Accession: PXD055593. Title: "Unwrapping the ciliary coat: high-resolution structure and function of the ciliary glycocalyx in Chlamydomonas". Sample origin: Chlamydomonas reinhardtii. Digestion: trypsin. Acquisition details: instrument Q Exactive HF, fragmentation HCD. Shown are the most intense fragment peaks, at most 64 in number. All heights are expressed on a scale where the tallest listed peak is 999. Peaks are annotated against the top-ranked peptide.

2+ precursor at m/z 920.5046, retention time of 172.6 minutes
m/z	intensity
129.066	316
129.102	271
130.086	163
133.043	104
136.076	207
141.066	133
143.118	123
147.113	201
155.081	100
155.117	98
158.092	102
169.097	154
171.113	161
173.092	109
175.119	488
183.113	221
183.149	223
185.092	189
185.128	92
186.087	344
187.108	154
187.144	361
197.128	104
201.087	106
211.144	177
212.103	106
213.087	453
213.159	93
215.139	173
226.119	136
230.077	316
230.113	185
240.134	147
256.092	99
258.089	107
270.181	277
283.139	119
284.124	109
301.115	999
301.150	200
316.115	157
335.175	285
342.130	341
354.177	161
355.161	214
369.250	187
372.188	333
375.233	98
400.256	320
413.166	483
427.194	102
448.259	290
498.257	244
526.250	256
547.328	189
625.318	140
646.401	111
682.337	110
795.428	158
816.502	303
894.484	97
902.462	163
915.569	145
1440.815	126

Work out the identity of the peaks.
y1 +K	147.113
y3 +GM	335.175
y4 +L	448.259
y5 +V	547.328
y6 +V	646.401
y8 +GL	816.502
y9 +V	915.569
y14	1440.815
b2 +AG	129.066
b3 +G	186.087
b4 +D	301.115
y1-H2O	129.102
y1-NH3	130.086
a3	158.092
GGD internal	230.077
LVG internal	270.181
DEA internal	316.115
PDE internal	342.130
VGLV internal	369.250
PDEA internal	413.166
PDEAL internal	526.250
PDEALV internal	625.318

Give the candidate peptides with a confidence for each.
AGGDVPDEALVGLVVLGMK
Posterior probability: 0.99

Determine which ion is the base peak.
The peak at m/z 301.115 is the ion b4, which here means the first 4 residues (AGGD), charge 1+.